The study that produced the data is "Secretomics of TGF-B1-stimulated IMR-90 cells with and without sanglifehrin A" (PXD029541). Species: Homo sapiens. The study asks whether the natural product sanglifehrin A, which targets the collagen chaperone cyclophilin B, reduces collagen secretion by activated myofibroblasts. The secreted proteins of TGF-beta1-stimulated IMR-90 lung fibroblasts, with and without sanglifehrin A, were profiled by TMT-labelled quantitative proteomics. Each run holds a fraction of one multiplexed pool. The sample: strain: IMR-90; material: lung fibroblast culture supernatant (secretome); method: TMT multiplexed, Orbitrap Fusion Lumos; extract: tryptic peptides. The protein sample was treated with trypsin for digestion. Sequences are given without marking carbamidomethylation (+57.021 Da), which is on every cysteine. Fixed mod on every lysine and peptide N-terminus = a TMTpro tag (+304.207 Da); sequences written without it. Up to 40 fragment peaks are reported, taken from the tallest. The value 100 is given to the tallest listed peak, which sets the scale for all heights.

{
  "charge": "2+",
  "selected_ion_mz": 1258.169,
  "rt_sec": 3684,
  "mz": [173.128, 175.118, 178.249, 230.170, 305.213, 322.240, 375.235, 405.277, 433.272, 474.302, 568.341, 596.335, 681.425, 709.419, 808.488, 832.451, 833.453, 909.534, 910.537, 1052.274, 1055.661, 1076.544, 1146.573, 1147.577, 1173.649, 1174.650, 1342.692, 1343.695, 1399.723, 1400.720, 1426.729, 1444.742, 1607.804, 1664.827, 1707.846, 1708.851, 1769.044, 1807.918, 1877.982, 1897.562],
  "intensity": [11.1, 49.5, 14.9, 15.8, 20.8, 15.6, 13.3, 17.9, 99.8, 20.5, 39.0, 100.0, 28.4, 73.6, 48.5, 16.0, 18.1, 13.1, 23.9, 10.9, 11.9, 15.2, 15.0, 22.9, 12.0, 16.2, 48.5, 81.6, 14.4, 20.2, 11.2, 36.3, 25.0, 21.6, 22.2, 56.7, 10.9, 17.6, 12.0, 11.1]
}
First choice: QYLVTYTPVAGGETQEVTVR
Match probability: 99%
PTMs: only the fixed ones
Chemical formula: C106[13C]7H180N26[15N]2O36
Cleavages seen: 11 of 19
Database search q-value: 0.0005
Taxon: Homo sapiens
Order taken from the database: Y6-T7, P8-V9, A10-E13, T14-E16, T18-V19
Annotation:
- y1, 175.118
- y3, 375.235
- y4, 474.302
- y7, 832.451
- y11, 1146.573
- y13, 1342.692
- y16, 1707.846
- b1, 433.272
- b2, 596.335
- b3, 709.419
- b4, 808.488
- b5, 909.534
- b7, 1173.649
- a1, 405.277
- a2, 568.341
- a3, 681.425
- cleaved tag, 305.213
- b7 isotope, 1174.650